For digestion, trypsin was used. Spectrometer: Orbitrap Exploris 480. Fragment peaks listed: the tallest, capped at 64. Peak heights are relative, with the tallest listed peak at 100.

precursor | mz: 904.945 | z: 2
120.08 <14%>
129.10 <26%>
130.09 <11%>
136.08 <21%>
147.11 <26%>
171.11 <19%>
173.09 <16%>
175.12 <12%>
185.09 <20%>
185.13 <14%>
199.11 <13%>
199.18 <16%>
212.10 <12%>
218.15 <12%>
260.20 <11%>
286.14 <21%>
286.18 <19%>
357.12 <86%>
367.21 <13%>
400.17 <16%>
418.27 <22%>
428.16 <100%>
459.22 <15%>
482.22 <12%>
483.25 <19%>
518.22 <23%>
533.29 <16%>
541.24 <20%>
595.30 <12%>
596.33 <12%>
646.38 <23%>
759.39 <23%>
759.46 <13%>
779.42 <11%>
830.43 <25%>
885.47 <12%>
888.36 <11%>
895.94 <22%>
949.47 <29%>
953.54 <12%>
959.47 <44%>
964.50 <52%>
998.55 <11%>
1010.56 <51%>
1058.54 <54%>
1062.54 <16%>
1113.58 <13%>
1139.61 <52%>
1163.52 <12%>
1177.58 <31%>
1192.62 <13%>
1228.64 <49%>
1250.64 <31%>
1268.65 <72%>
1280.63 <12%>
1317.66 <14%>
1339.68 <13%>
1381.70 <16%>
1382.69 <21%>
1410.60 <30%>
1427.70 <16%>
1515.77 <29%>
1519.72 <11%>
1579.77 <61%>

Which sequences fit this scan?
[-17.0265]-QMNALEEGGHILDGTIK
Est. probability: 0.99

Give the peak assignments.
y1-H2O: 129.10
y1-NH3: 130.09
y1: 147.11
y2: 260.20
internal-LDG: 286.14
b3: 357.12
a4: 400.17
y4: 418.27
b4: 428.16
y5: 533.29
b5: 541.24
y6: 646.38
y7: 759.46
precursor-H2O 2+: 895.94
y9: 953.54
y10: 1010.56
y11: 1139.61
b11: 1163.52
y12-H2O: 1250.64
y12: 1268.65

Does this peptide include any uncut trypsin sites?
There are none.